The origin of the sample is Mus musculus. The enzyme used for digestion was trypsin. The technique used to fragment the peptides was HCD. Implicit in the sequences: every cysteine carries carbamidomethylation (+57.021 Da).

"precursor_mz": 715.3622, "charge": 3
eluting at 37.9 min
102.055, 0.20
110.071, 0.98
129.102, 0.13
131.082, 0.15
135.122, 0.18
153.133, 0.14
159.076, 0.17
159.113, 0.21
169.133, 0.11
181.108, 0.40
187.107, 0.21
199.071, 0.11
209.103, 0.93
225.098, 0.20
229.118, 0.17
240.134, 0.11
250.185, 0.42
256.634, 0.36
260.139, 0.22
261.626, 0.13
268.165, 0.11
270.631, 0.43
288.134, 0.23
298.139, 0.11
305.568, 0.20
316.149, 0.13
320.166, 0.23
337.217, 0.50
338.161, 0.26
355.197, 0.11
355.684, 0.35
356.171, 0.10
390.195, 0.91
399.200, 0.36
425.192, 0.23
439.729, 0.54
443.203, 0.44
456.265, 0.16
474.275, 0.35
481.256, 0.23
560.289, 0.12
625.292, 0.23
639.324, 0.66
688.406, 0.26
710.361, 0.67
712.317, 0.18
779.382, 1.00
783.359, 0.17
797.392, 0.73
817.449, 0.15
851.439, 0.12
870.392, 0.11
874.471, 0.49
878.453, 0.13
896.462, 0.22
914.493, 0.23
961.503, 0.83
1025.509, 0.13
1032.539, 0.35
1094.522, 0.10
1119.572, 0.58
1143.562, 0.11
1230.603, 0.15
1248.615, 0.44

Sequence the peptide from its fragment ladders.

The precursor ion at m/z 715.3622 carries charge 3+, so its neutral mass is 2143.065 Da.

y ladder from the C-terminus, baseline water + proton = 19.018:
y1 153.133: +134.115 = K(+6.02)
y2 250.185: +97.052 = P
y3 337.217: +87.032 = S
y4 474.275: +137.058 = H
y6 688.406: +214.131 = a gap that could be L/I + T
y7 817.449: +129.043 = E
y8 874.471: +57.022 = G
y9 961.503: +87.032 = S
y10 1032.539: +71.036 = A
y11 1119.572: +87.033 = S
y12 1248.615: +129.043 = E
MH+ exceeds the last y ion by 895.46, corresponding to a gap that this step does not resolve

b series | from N-terminus | start H+ (1.007):
b2 209.103: +208.096 = a gap that could be A + H
b3 356.171: +147.068 = F
b4 443.203: +87.032 = S
b6 639.324: +196.121 = a gap that could be P + V
b7 710.361: +71.037 = A
b8 797.392: +87.031 = S
b9 896.462: +99.070 = V
b10 1025.509: +129.047 = E

So far the sequence reads [208.096 Da]FS[196.121 Da]ASVESASGE[214.131 Da]HSPK(+6), with masses in place of the unread parts.

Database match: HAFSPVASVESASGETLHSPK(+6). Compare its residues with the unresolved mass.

Gap 208.096 -> HA (208.096)
Gap 196.121 -> PV (196.121)
Gap 214.131 -> TL (214.132)
Whole peptide: calculated 2143.064 Da, measured 2143.065.

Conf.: secure
Ions assigned:
779.382  b(8)-H2O+
110.071  immonium H
209.103  b(2)+
390.195  b(8)-H2O++
961.503  y(9)+
797.392  b(8)+
710.361  b(7)+
639.324  b(6)+
1119.572  y(11)+
439.729  b(9)-H2O++
337.217  y(3)+
874.471  y(8)+
443.203  b(4)+
1248.615  y(12)+
270.631  b(5)++
250.185  y(2)+
181.108  a(2)+
399.200  b(8)++
474.275  y(4)+
1032.539  y(10)+
355.684  b(7)++
338.161  b(3)-H2O+
688.406  y(6)+
320.166  b(6)++
425.192  b(4)-H2O+
481.256  y(9)++
896.462  b(9)+
187.107  int. SV
159.113  int. SV-CO
102.055  immonium E
225.098  int. HS
135.122  y(1)-H2O+
229.118  int. VE
159.076  int. AS
456.265  y(4)-H2O+
131.082  int. AS-CO
817.449  y(7)+
1230.603  y(12)-H2O+
153.133  y(1)+
261.626  b(5)-H2O++
316.149  int. SVE
878.453  b(9)-H2O+
1025.509  b(10)+
560.289  y(11)++
851.439  y(17)++
268.165  int. PVA
355.197  int. SPVA
298.139  int. SVE-H2O
356.171  b(3)+
1094.522  b(11)-H2O+